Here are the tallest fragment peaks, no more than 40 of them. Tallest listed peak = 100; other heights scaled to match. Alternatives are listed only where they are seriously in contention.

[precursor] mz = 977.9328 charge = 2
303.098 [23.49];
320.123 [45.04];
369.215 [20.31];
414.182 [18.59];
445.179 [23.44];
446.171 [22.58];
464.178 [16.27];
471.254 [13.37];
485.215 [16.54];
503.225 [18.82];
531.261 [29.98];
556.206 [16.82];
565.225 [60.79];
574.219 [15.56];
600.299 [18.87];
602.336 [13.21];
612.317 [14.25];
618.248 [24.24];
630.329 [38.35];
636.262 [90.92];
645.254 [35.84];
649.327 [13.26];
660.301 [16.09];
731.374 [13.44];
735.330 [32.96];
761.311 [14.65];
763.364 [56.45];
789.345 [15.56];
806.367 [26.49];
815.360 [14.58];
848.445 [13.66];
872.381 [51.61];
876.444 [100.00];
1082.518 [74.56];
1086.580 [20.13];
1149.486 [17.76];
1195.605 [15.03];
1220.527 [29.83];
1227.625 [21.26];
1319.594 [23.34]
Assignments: y2 = 320.123, y4 = 464.178, y5 = 565.225, y6 = 636.262, y7 = 735.330, y8 = 806.367, b5 = 531.261, b6 = 630.329, b7 = 731.374, b11 = 1149.486, b12 = 1220.527, b13 = 1319.594, y4-H2O = 446.171, y6-H2O = 618.248, b6-H2O = 612.317, a6 = 602.336
Proposed peptides: {"VSC(pam)LGVTDDGMAVATGSWD": 0.99}
Modified residues: propionamide on C3
Molecular formula: C81H127N21O31S2

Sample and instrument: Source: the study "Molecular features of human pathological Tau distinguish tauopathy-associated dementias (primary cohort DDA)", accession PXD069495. Species: Homo sapiens. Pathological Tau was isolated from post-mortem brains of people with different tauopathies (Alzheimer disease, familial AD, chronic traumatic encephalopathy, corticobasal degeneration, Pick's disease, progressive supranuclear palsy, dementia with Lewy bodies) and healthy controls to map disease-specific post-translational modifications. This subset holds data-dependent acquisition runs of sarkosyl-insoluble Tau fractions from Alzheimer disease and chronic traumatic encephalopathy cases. Sample conditions: material: cerebral cortex; clinical group: chronic traumatic encephalopathy; extract: sarkosyl-insoluble fraction. The proteins were cleaved with trypsin. Mass spectrometer: timsTOF Pro.